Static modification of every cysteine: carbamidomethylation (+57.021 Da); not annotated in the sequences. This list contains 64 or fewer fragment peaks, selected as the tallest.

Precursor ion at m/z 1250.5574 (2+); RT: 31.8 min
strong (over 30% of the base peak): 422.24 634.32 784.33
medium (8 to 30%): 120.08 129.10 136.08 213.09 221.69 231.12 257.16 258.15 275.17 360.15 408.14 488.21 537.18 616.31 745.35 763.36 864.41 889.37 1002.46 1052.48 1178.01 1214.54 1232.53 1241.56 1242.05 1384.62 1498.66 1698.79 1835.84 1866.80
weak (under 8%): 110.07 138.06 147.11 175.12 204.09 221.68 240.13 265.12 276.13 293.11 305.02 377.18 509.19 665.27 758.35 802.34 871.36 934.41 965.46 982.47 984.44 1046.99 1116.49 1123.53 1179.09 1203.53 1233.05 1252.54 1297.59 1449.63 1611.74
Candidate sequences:
* YEDEKHSLNSSSASTTEPDFQK	0.99
Mods: none | Theoretical neutral mass: 2499.1038 Da | Organism: Homo sapiens | Neutral mass: 2499.100 Da | Order taken from the database: Y1-E2, P18-D19
Marked peaks: y1 (147.11) | y2 (275.17) | y3 (422.24) | y5 (634.32) | y6 (763.36) | y7 (864.41) | y8 (965.46) | y9 (1052.48) | y10 (1123.53) | y12 (1297.59) | y13 (1384.62) | y14 (1498.66) | y15 (1611.74) | y16 (1698.79) | y17 (1835.84) | y18^2 (982.47) | y19^2 (1046.99) | b2 (293.11) | b3 (408.14) | b4 (537.18) | b5 (665.27) | b6 (802.34) | b7 (889.37) | b8 (1002.46) | b9 (1116.49) | b10 (1203.53) | b17 (1866.80) | y1-H2O (129.10) | y2-H2O (257.16) | y2-NH3 (258.15) | y5-H2O (616.31) | y6-H2O (745.35) | b6-H2O (784.33) | b7-H2O (871.36) | b8-H2O (984.44) | a2 (265.12) | a4 (509.19) | p-H2O^2 (1241.56) | p-NH3^2 (1242.05) | internal PD (213.09) | internal FQ (276.13) | internal PDF (360.15) | internal PDFQ (488.21) | immonium H (110.07) | immonium F (120.08) | immonium Y (136.08)

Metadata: This one is from Homo sapiens. Sample conditions: material: kidney tissue; method: LC-MS/MS, Q Exactive HF. Fragmentation was done with HCD.